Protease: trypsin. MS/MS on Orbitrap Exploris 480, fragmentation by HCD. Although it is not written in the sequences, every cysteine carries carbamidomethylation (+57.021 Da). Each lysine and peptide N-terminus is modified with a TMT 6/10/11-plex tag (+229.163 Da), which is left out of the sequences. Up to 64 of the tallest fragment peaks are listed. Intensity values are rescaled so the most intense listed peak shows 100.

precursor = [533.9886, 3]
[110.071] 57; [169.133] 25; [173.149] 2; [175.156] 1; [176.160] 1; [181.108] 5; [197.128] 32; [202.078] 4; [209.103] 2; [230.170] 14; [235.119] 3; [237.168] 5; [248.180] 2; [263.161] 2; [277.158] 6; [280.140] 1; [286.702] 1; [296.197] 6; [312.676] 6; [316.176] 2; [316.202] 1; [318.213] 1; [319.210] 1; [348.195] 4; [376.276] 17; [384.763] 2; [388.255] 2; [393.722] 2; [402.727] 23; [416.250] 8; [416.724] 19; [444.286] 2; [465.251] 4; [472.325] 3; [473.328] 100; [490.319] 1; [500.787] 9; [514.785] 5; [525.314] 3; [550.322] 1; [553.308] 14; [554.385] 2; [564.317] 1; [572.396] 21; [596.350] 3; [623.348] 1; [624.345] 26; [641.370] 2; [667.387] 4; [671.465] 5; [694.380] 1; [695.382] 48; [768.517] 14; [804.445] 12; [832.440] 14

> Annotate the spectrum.
m/z 110.071: immonium H
m/z 169.133: internal PV-CO
m/z 181.108: internal HA-CO
m/z 197.128: internal PV
m/z 209.103: internal HA
m/z 230.170: tag ion
m/z 235.119: internal HP
m/z 237.168: y2++
m/z 277.158: b2++
m/z 280.140: internal HAA
m/z 286.702: y3++
m/z 296.197: internal PVV
m/z 312.676: b3++
m/z 348.195: b4++
m/z 376.276: y1
m/z 384.763: y5++
m/z 388.255: a1
m/z 416.250: b1
m/z 416.724: b5++
m/z 465.251: b6++
m/z 473.328: y2
m/z 514.785: b7++
m/z 525.314: a2
m/z 553.308: b2
m/z 554.385: y3-H2O
m/z 564.317: b8++
m/z 572.396: y3
m/z 596.350: a3
m/z 624.345: b3
m/z 667.387: a4
m/z 671.465: y4
m/z 695.382: b4
m/z 768.517: y5
m/z 804.445: a5
m/z 832.440: b5

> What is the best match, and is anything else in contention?
1. WHAAHPVVPK, probability 99%

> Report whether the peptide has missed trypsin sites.
Zero missed sites.

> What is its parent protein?
M20/M25/M40 family metallo-hydrolase (EG352_21725, A0AAD0YW47, Chryseobacterium indologenes), residues 343 to 352; the same sequence is also encoded elsewhere (other genes: 4).

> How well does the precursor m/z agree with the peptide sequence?
Theoretical m/z 533.9890; mass error -0.7 ppm.

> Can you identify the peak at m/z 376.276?
mz=376.276; ion=y1; description=the last residue (K), charge 1+